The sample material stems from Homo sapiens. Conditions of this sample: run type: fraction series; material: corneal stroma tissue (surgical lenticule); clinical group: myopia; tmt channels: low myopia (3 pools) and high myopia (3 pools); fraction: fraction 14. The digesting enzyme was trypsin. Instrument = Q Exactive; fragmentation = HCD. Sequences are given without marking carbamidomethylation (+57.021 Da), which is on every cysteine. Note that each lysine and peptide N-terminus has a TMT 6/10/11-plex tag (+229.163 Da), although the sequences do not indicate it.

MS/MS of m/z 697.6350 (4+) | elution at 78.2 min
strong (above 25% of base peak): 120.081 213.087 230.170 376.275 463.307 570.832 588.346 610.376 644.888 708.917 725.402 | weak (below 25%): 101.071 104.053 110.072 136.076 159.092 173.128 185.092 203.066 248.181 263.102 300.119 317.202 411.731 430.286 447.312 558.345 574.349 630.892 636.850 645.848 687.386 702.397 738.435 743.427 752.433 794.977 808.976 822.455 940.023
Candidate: SLQEMKLQSLFDSPDFSK (confidence 99%)
Modifications: only the fixed ones; Error: -0.9 ppm; Cleavages seen: 15 of 17; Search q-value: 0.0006; From protein: Pigment epithelium-derived factor (SERPINF1, P36955); Position in protein: 328-345; Taxon: Homo sapiens
Interpreted peaks: immonium F 120.081, intact tag 230.170, y2 463.307, y1 376.275, y3 610.376, b6(2+) 588.346, internal PD 213.087, y4 725.402, b8(2+) 708.917, b7(2+) 644.888, y5 822.455, b9(2+) 752.433, internal SP 185.092, b12(2+) 940.023, b4 687.386, b2 430.286, b1 317.202, y5(2+) 411.731, b9-H2O(2+) 743.427, b3 558.345, b10(2+) 808.976, immonium Q 101.071, internal DSP 300.119, immonium M 104.053, internal FD 263.102, internal DS 203.066